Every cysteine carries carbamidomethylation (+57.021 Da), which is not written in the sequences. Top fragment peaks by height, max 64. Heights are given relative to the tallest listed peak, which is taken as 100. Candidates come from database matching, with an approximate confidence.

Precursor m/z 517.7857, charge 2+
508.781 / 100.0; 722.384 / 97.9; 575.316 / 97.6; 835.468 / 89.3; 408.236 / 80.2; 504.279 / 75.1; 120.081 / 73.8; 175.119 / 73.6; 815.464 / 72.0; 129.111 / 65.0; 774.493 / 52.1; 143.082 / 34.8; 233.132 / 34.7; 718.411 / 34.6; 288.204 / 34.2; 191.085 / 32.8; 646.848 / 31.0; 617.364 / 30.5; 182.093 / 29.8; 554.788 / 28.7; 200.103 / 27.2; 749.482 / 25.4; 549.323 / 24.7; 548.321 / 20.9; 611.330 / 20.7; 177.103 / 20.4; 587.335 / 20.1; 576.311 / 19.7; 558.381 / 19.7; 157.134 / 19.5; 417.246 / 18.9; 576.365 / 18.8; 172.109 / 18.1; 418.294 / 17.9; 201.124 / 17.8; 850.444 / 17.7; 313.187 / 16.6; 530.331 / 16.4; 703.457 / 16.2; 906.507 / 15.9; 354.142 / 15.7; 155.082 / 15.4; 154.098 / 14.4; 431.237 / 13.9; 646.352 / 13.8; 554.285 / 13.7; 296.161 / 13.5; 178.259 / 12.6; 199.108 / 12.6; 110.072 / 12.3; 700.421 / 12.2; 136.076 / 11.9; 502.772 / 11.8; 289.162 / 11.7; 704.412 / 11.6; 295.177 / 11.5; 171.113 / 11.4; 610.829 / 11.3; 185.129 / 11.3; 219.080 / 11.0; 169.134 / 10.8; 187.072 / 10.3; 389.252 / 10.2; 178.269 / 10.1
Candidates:
1. QALFASIER 0.50
2. QALFASLER 0.50
What each peak is, taking the likeliest candidate: 508.781: precursor-H2O++, 722.384: y6, 575.316: y5, 835.468: y7, 504.279: y4, 120.081: imm. F, 175.119: y1, 182.093: b2-H2O, 200.103: b2, 157.134: internal AL-CO, 417.246: y3, 172.109: a2, 201.124: internal SI, 313.187: b3, 906.507: y8, 296.161: b3-NH3, 295.177: b3-H2O, 185.129: internal AL

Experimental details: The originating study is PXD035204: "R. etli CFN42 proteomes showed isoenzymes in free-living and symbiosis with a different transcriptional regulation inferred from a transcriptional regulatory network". The origin of the sample is Rhizobium etli CFN 42. Recorded for this sample: strain: CFN42; material: free-living cells; setting: free-living culture; time: 6 h growth; medium: minimal medium with ammonium chloride and succinate. The enzyme used for digestion was trypsin. Note that the data were acquired on LTQ with HCD fragmentation.